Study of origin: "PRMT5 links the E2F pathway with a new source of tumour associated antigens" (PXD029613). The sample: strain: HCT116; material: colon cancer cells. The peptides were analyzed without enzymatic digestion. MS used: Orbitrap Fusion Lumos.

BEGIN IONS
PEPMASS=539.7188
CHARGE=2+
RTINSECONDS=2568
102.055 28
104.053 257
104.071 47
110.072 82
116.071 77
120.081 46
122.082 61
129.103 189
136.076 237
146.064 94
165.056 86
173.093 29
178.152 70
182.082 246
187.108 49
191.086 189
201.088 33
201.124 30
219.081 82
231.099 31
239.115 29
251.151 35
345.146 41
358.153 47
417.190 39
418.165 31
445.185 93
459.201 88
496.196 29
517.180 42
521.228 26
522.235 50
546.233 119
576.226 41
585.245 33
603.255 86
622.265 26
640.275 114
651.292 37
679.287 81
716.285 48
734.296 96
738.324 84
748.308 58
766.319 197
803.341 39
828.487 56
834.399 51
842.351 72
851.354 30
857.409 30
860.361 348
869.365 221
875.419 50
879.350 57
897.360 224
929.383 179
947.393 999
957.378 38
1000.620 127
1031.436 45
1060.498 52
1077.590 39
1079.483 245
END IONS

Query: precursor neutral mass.
1077.423 Da. Working: subtract the proton mass 1.00728 from the m/z, then multiply by 2.

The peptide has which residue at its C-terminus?
The residue is tyrosine (Y).

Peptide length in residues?
The peptide is 9 residues long.

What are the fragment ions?
- 182.082: y1 +Y
- 345.146: y2 +Y
- 640.275: y5 +HTG
- 803.341: y6 +Y
- 860.361: y7 +G
- 947.393: y8 +S
- 219.081: b2 +MS
- 576.226: b5 +GYH
- 734.296: b7 +TG
- 897.360: b8 +Y
- 622.265: y5-18
- 842.351: y7-18
- 929.383: y8-18
- 716.285: b7-18
- 879.350: b8-18
- 191.086: a2
- 869.365: a8
- 239.115: int. HT
- 358.153: int. GYH
- 445.185: int. SGYH
- 459.201: int. GYHT
- 104.053: Imm-M
- 110.072: Imm-H
- 136.076: Imm-Y

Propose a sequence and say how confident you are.
MSGYHTGYY, probability 99%

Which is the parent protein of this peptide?
Survival motor neuron protein (SMN1, Q16637), residues 269 to 277.

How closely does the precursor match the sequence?
From the calculated m/z, 539.7186, an error of +0.4 ppm follows.

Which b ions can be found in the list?
b2, b5, b7 and b8.